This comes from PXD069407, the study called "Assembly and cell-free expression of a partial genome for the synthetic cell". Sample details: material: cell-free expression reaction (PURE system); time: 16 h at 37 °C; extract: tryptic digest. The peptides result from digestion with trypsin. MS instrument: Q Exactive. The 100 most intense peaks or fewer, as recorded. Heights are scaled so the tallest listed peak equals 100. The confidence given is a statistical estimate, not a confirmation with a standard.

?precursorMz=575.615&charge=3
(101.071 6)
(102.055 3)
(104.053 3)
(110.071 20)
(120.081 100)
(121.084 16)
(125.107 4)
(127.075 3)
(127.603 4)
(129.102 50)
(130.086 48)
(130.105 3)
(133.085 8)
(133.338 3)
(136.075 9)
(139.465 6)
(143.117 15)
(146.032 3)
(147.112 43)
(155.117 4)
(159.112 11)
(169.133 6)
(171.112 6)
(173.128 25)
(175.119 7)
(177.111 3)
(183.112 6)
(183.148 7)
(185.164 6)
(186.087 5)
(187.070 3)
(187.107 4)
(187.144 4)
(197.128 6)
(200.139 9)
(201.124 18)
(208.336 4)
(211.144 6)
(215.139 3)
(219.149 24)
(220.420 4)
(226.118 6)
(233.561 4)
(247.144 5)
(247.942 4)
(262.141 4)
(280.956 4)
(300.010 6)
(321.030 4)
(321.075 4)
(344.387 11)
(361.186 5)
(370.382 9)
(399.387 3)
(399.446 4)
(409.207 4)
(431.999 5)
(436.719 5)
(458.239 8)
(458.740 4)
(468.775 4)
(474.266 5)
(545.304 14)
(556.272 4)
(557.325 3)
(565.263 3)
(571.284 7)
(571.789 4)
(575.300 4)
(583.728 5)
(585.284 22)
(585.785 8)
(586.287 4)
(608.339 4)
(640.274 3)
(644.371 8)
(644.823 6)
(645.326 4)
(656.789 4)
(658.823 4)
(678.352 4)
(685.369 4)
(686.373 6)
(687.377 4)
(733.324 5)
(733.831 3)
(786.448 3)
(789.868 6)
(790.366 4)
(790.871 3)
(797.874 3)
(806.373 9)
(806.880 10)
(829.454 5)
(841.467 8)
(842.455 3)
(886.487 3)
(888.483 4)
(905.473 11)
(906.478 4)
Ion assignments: no assignments
Candidate sequences: no peptide assigned
Measured neutral mass: 1723.823 Da